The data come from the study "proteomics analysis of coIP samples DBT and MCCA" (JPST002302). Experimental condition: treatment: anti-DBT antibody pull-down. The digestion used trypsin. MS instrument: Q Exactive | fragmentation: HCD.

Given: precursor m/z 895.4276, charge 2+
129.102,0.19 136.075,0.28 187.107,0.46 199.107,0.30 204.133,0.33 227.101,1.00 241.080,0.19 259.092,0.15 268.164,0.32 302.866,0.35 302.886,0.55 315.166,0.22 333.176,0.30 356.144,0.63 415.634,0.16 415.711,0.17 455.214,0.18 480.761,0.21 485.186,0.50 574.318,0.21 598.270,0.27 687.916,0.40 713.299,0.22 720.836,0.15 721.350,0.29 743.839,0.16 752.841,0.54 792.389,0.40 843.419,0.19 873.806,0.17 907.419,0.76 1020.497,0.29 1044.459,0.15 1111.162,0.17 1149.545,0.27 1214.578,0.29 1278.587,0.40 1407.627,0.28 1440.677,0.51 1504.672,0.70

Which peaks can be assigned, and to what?
ion	m/z
y1-H2O+	129.102
b2+	187.107
internal-PE-CO	199.107
y2+	204.133
internal-PE	227.101
internal-EE-H2O	241.080
internal-EE	259.092
b3-H2O+	268.164
y3-H2O+	315.166
y3+	333.176
internal-PEE	356.144
internal-VPEE	455.214
internal-PEEE	485.186
y5+	574.318
internal-PEEEL	598.270
internal-PEEELD	713.299
y6+	721.350
y13-H2O++	743.839
y13++	752.841
y7+	792.389
y8-CH4SO+	843.419
y8+	907.419
y9+	1020.497
y10+	1149.545
y11-CH4SO+	1214.578
y11+	1278.587
y12+	1407.627
y13-CH4SO+	1440.677
y13+	1504.672

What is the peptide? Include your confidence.
1. VSVPEEELDAM(+15.99)LQEGK (confidence 0.99)

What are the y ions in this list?
y2, y3, y5, y6, y7, y8, y9, y10, y11, y12 and y13.

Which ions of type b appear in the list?
b2.